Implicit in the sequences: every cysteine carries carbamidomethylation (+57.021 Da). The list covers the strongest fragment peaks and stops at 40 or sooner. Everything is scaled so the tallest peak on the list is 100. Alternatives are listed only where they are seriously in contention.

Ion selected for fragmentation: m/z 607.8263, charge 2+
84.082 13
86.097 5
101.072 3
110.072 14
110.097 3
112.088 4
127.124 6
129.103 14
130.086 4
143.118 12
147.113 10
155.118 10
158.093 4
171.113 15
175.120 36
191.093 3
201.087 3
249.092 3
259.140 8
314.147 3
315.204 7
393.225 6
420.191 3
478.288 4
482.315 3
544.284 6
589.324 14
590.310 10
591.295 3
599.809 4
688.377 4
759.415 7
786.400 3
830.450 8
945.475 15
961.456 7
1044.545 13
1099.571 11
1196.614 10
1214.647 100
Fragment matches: 84.082 immonium K-NH3, 101.072 immonium Q, 112.088 immonium R-NH3, 143.118 a2+, 158.093 y1-NH3+, 171.113 b2+, 175.120 y1+, 688.377 y6+, 759.415 y7+, 830.450 y8+, 945.475 y9+, 1044.545 y10+, 1214.647 prec+
Call: AVVDAAEQAGKR (confidence 0.99)
Calculated mass: 1213.6415 Da
Error: -2.8 ppm
Share of listed intensity explained: 57%
Bond coverage: 6 of 11
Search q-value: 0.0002
Observed mass: 1213.638 Da

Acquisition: The sample analysed here came from Streptomyces rimosus subsp. rimosus. Conditions of this sample: material: cells. Protein digestion was performed with trypsin. Instrument: Q Exactive HF. Charge deconvolution was applied to those fragments whose charge was readable.